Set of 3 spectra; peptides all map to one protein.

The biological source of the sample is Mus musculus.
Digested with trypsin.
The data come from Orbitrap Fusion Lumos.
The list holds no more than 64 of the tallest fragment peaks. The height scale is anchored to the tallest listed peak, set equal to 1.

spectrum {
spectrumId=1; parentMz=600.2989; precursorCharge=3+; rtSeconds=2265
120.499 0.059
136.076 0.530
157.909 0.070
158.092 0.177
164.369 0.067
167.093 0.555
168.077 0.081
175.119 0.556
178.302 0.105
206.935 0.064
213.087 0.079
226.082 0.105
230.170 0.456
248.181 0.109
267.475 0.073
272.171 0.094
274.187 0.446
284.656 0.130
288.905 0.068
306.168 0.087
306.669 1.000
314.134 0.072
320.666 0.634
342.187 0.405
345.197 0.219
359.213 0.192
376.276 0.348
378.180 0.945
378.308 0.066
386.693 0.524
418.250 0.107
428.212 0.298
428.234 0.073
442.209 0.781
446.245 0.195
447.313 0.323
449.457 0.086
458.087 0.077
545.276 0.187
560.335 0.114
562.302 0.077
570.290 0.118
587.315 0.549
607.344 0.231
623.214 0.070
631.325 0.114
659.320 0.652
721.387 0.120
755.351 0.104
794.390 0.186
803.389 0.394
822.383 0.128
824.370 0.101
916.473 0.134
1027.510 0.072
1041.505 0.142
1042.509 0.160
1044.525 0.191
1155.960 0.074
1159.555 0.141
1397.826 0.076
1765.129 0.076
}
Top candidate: (+229.16)-DTH(+57.02)DQLSEPSEVR (0.90)
Ion assignments: 378.18 (b4++) | 442.21 (b5++) | 320.67 (b3++) | 175.12 (y1) | 587.32 (y5) | 230.17 (cleaved tag) | 274.19 (y2) | 803.39 (y7) | 345.20 (b1) | 446.25 (b2) | 1044.53 (y9) | 158.09 (y1-NH3) | 1159.56 (y10) | 916.47 (y8) | 570.29 (y5-NH3) | 418.25 (a2) | 755.35 (b4) | 428.23 (b2-H2O) | 314.13 (int SEP) | 1027.51 (y9-NH3)

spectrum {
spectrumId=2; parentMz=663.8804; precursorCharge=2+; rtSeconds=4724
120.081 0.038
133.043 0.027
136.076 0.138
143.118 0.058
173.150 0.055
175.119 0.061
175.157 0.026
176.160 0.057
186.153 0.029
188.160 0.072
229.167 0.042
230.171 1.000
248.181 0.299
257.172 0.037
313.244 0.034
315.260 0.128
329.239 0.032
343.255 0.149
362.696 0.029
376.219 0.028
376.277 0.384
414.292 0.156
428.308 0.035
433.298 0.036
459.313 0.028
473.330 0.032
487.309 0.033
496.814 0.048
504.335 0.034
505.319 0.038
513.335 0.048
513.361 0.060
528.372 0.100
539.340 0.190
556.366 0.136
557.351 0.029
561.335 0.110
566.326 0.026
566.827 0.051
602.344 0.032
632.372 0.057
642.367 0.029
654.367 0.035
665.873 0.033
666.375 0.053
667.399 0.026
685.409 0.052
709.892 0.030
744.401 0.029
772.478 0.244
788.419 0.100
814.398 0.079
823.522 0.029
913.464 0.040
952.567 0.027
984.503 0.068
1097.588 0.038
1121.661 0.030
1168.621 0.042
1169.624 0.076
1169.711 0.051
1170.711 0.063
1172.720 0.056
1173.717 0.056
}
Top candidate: (+229.16)-IAVC(+57.02)DYK(+229.16) (0.99)
Ion assignments: 230.17 (cleaved tag) | 376.28 (y1) | 539.34 (y2) | 414.29 (b2) | 343.26 (b1) | 136.08 (Imm-Y) | 315.26 (a1) | 788.42 (b5) | 814.40 (y4) | 984.50 (y6) | 513.36 (b3) | 913.46 (y5) | 654.37 (y3) | 133.04 (Imm-C(cam))

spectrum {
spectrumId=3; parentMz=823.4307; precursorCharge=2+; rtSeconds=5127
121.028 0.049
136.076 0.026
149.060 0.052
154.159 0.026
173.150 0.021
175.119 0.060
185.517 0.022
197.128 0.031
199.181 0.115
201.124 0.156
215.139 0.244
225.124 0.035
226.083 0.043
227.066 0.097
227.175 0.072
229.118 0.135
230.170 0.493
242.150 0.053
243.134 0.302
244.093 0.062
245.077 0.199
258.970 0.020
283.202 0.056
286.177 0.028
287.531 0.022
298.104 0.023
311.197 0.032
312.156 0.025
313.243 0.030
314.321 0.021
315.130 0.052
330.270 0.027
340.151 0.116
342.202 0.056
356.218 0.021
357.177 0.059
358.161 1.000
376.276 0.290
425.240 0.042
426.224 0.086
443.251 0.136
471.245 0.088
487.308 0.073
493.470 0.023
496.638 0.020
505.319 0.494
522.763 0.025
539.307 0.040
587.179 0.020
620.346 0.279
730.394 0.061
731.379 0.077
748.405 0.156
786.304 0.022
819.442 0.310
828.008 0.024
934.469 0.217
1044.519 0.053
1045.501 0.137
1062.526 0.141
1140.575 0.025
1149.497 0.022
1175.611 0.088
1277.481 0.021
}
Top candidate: LEDLLQDAQDEK(+229.16) (0.99)
Ion assignments: 358.16 (b3) | 505.32 (y2) | 230.17 (cleaved tag) | 819.44 (y5) | 243.13 (b2) | 376.28 (y1) | 620.35 (y3) | 215.14 (a2) | 934.47 (y6) | 245.08 (int ED) | 748.41 (y4) | 201.12 (int DL-CO) | 1062.53 (y7) | 1045.50 (y7-NH3) | 443.25 (a4) | 229.12 (int DL) | 340.15 (b3-H2O) | 199.18 (int LL-CO) | 227.07 (int ED-H2O) | 471.25 (b4) | 1175.61 (y8) | 731.38 (y4-NH3) | 487.31 (y2-H2O) | 227.18 (int LL) | 244.09 (int QD) | 730.39 (y4-H2O) | 357.18 (int LQD) | 342.20 (int DLL) | 1044.52 (y7-H2O) | 242.15 (int LQ) | 315.13 (int QDA) | 225.12 (b2-H2O) | 522.76 (y7-H2O++)

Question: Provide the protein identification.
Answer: Plectin (Plec, Q9QXS1).